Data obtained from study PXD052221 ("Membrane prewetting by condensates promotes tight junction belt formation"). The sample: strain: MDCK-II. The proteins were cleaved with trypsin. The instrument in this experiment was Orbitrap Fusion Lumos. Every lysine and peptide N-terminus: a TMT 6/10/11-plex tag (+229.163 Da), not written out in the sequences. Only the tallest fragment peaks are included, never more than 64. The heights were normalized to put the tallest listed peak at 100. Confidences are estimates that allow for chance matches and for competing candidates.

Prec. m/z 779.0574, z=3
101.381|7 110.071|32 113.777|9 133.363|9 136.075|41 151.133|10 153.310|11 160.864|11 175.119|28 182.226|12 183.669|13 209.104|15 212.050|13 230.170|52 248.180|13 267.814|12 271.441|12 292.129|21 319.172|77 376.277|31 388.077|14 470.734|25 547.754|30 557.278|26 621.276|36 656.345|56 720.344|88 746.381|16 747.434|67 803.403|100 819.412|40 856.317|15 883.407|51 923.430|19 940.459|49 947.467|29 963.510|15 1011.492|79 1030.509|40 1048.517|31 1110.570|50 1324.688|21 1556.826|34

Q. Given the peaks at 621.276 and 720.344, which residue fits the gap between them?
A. Gap of 99.068 observed, consistent with residue mass 99.068 for valine (V).

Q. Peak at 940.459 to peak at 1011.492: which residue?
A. With a residue mass of 71.037, alanine (A) matches the gap of 71.033.

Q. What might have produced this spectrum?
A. {"M(+15.99)EDVYQTLVAHGQALDSGR": "99%"}

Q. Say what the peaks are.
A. 110.071 [Imm-H], 136.075 [Imm-Y], 175.119 [y1], 209.104 [int(AH)], 230.170 [intact tag], 292.129 [int(YQ)], 319.172 [y3], 470.734 [y9²⁺], 557.278 [b3-CH4SO], 621.276 [b3], 656.345 [b4-CH4SO], 720.344 [b4], 746.381 [y7], 803.403 [y8], 819.412 [b5-CH4SO], 883.407 [b5], 923.430 [y9-NH3], 940.459 [y9], 947.467 [b6-CH4SO], 1011.492 [y10], 1048.517 [b7-CH4SO], 1110.570 [y11]

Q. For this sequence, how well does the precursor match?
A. Calculation gives m/z 779.0565, hence an error of +1.1 ppm.

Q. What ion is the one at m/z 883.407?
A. m/z 883.407 is assigned as b5, that is, the first 5 residues (MEDVY), charge 1+.

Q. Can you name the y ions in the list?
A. y1, y3, y7, y8, y9, y10 and y11.

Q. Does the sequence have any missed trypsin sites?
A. Zero.